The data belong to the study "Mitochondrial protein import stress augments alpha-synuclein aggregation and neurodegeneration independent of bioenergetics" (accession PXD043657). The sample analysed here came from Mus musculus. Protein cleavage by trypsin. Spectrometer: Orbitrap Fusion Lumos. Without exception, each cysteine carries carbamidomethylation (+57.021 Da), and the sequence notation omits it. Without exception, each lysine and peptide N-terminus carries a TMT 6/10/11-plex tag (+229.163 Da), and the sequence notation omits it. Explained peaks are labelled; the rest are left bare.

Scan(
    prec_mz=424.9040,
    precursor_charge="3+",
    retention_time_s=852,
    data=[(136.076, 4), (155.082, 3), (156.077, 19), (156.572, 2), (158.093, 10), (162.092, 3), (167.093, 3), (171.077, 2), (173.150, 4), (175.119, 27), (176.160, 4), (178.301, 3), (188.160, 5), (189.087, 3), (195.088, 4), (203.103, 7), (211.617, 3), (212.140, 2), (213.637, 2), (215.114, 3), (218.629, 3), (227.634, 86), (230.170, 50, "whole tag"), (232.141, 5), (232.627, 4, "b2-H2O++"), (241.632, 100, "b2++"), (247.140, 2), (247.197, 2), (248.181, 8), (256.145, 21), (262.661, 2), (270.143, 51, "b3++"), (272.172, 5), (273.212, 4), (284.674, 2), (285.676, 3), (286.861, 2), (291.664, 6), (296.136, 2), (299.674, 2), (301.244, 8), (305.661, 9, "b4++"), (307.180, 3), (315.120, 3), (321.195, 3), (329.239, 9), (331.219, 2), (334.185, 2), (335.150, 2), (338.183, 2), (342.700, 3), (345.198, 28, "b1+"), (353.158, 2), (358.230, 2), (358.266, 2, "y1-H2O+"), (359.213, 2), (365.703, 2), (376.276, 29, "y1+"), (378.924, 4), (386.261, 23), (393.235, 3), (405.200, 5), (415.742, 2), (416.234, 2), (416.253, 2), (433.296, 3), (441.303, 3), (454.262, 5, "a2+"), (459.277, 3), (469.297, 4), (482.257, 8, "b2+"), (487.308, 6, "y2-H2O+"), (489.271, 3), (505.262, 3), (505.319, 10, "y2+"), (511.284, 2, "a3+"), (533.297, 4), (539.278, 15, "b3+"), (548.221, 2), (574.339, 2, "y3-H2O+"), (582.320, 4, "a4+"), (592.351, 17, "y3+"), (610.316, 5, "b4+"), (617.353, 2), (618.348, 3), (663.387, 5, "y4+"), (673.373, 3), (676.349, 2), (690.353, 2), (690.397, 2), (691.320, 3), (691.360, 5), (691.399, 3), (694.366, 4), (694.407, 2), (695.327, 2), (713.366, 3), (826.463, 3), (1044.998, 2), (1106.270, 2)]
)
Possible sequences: {"DHGAASEK": "very high"}
Elemental formula: C48[13C]8H91N13[15N]2O18
Precursor mass error: +2.0 ppm
Intensity explained: 46%
Bonds covered: 7 of 7
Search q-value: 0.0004